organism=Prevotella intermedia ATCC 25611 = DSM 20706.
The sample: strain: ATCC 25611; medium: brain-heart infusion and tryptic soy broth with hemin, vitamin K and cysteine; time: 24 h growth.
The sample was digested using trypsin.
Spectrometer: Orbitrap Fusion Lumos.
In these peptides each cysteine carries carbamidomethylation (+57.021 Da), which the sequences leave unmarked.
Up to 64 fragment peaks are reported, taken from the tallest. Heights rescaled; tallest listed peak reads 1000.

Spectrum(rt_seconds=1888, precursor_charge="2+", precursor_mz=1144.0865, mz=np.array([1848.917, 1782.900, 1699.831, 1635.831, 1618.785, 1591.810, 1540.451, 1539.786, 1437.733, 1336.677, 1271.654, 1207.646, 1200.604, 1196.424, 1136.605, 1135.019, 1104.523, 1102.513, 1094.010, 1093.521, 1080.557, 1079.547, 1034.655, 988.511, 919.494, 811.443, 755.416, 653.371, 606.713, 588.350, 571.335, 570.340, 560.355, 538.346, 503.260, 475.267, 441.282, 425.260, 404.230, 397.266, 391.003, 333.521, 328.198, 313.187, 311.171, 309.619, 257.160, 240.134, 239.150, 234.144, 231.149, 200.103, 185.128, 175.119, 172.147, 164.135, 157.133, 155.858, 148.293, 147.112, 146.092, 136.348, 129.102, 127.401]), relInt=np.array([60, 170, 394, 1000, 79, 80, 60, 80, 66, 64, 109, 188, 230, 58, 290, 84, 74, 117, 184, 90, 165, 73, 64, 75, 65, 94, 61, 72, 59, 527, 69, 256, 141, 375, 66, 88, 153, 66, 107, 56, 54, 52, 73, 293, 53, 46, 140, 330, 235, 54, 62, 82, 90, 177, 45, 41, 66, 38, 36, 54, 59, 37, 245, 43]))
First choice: IAQKFPTTEAPTTM(+15.99)TDIHLR 99%
Molecular formula: C100H163N27O32S
Calculated mass: 2286.1678 Da
Intensity explained: 57%
Bond coverage: 9 of 19
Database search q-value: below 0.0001
Order not shown by the fragments: I1-A2, P6-A10, P11-T15, H18-L19
Fragment assignments: a2 = 157.133, y1 = 175.119, b2 = 185.128, b3 = 313.187, internal AQK = 328.198, internal QKF = 404.230, y3 = 425.260, b4 = 441.282, internal AQKF = 475.267, y4 = 538.346, a5 = 560.355, b5-H2O = 570.340, b5 = 588.350, y5 = 653.371, y10-CH4SO = 1136.605, y10 = 1200.604, y11-CH4SO = 1207.646, y12-CH4SO = 1336.677, y13-CH4SO = 1437.733, y15-CH4SO = 1635.831, y15 = 1699.831, y16-CH4SO = 1782.900